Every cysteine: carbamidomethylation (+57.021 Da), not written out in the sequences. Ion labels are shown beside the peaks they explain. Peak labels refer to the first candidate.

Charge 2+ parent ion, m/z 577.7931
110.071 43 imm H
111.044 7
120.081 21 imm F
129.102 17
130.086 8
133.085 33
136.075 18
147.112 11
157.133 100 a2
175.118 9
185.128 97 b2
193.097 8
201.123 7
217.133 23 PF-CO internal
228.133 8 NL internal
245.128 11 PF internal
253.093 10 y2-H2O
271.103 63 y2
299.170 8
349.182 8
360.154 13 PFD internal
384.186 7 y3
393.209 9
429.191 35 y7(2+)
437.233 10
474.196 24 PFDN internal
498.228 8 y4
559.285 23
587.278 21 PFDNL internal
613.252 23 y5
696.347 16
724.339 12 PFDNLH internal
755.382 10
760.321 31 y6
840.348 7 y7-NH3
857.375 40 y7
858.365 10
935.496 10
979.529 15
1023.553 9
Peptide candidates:
  ALLPFDNLHD - 99%
Mods: none
Elemental formula: C53H79N13O16
Theoretical neutral mass: 1153.5768 Da
Error: -4.4 ppm
Explained intensity: 71%
Backbone bonds with an ion: 7 of 9

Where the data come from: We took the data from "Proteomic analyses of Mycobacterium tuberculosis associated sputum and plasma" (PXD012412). Organisms in this study: Mycobacterium tuberculosis and Homo sapiens. Conditions of this sample: extract: FASP tryptic digest. The protease used was trypsin. Which instrument and fragmentation? Q Exactive and HCD.